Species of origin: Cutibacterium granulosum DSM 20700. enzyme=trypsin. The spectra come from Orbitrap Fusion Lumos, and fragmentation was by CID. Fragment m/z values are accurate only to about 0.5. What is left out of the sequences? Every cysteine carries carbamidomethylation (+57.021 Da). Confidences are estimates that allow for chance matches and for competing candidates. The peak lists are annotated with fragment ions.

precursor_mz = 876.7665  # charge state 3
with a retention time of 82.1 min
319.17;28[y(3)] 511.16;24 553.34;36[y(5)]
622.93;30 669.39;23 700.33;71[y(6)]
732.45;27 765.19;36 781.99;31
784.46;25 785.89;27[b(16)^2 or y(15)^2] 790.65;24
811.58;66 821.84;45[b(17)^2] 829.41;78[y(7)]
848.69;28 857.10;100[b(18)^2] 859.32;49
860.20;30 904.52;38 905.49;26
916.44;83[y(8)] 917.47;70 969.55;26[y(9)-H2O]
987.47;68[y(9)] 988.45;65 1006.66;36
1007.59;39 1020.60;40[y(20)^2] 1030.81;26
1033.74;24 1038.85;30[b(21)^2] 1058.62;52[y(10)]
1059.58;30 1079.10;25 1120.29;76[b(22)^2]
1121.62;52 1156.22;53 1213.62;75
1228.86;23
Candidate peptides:
* AAGYEPGKDVALALDVAASEFYADGK - probable
Modified residues: none | Formula: C118H178N28O40 | Monoisotopic mass: 2627.2755 Da | Explained intensity: 44% | Bonds covered: 9 of 25 | Protein: Enolase (eno, U1F899) | Position in protein: 228-253 | Order taken from the database: A1-P6, G7-V16, D24-K26